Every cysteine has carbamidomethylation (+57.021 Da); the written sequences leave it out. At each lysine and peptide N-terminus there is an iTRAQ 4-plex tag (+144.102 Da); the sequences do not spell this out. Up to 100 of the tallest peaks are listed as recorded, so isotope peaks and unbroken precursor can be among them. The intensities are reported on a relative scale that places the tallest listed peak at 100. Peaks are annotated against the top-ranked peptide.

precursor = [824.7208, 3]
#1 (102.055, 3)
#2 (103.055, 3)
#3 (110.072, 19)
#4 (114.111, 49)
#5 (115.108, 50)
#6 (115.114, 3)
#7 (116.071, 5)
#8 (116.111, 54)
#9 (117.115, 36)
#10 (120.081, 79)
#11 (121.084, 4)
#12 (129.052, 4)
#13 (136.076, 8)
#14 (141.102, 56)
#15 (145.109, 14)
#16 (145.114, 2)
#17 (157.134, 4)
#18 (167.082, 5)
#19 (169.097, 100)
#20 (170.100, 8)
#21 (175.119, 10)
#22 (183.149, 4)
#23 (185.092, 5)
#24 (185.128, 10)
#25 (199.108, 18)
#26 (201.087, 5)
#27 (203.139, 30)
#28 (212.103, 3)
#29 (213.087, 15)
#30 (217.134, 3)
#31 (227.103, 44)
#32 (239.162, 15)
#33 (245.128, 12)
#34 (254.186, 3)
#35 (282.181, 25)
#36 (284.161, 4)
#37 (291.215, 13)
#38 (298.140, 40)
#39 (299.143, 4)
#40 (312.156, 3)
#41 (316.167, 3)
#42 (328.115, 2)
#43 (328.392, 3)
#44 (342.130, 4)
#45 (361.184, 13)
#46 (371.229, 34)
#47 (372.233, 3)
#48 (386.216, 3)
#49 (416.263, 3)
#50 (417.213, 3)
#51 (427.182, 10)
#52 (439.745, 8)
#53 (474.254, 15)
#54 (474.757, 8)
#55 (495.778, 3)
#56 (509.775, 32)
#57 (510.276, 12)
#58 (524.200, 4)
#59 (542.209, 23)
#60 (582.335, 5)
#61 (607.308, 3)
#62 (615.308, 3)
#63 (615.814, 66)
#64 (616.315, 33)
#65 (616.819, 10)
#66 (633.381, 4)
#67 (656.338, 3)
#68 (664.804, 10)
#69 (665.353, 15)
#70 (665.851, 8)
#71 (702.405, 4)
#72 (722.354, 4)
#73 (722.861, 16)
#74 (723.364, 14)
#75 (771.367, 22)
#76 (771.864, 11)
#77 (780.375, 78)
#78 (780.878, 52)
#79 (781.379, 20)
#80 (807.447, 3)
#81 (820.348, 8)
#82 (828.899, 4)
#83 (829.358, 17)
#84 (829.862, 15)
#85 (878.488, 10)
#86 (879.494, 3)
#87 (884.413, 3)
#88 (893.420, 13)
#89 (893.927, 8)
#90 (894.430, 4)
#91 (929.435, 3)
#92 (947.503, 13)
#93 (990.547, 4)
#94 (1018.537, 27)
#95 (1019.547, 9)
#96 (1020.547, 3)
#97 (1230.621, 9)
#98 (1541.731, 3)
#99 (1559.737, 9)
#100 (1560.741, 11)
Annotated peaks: y(2) = 203.139; y(4) = 371.229; b(2) = 361.184; b(3) = 633.381; b(5) = 807.447; b(6) = 878.488; b(6)²⁺ = 439.745; b(10)²⁺ = 664.804; b(13)²⁺ = 829.358; y(2)-H2O = 185.128; b(4)-H2O = 702.405; b(7)-H3PO4 = 947.503; b(7)-H3PO4²⁺ = 474.254; b(8)-H3PO4 = 1018.537; b(8)-H3PO4²⁺ = 509.775; b(10)-H3PO4 = 1230.621; b(10)-H3PO4²⁺ = 615.814; b(11)-H3PO4²⁺ = 665.353; b(12)-H3PO4²⁺ = 722.861; b(13)-H3PO4 = 1559.737; b(13)-H3PO4²⁺ = 780.375; b(14)-H3PO4²⁺ = 828.899; b(15)-H3PO4²⁺ = 893.420; int AP-CO = 141.102; int AP = 169.097; int PD-CO = 185.092; int PE-CO = 199.108; int EA = 201.087; int PD = 213.087; int FP-CO = 217.134; int PE = 227.103; int FP = 245.128; int PAL = 282.181; int PEA = 298.140; int PDV = 312.156; int AFP = 316.167; int DDP = 328.115; int DPE = 342.130; int PDVD = 427.182; int PDVDD = 542.209; imm(E) = 102.055; imm(F) = 120.081; intact tag = 145.109; reporter = 114.111; reporter = 115.108; reporter = 115.114; reporter = 116.111; reporter = 117.115; imm(F) M+1 = 121.084; int AP M+1 = 170.100; int PEA M+1 = 299.143; y(4) M+1 = 372.233; b(7)-H3PO4²⁺ M+1 = 474.757; b(8)-H3PO4²⁺ M+1 = 510.276; b(10)-H3PO4²⁺ M+1 = 616.315; b(10)-H3PO4²⁺ M+2 = 616.819; b(11)-H3PO4²⁺ M+1 = 665.851; b(12)-H3PO4²⁺ M+1 = 723.364; b(13)-H3PO4²⁺ M+1 = 780.878; b(13)-H3PO4²⁺ M+2 = 781.379; b(13)²⁺ M+1 = 829.862; b(6) M+1 = 879.494; b(15)-H3PO4²⁺ M+1 = 893.927; b(15)-H3PO4²⁺ M+2 = 894.430; b(8)-H3PO4 M+1 = 1019.547; b(8)-H3PO4 M+2 = 1020.547; b(13)-H3PO4 M+1 = 1560.741
Top candidate: TDKSSAS(+79.97)APDVDDPEAFPALA - firm
Modifications: phosphorylation on S7
Theoretical neutral mass: 2471.1349 Da
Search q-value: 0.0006
From protein: SERPINE1 mRNA-binding protein 1 (Serbp1, Q9CY58)
Organism: Mus musculus
Precursor neutral mass: 2471.141 Da
Residues the ladder does not order: T1-D2, S7-D10, V11-D13, P14-F17, P18-A19, L20-A21

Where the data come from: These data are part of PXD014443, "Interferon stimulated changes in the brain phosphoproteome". The sample material stems from Mus musculus. Sample details: material: primary astrocytes; extract: singly phosphorylated peptides; fraction: 2. Enzyme: trypsin. Analysis was carried out on Q Exactive.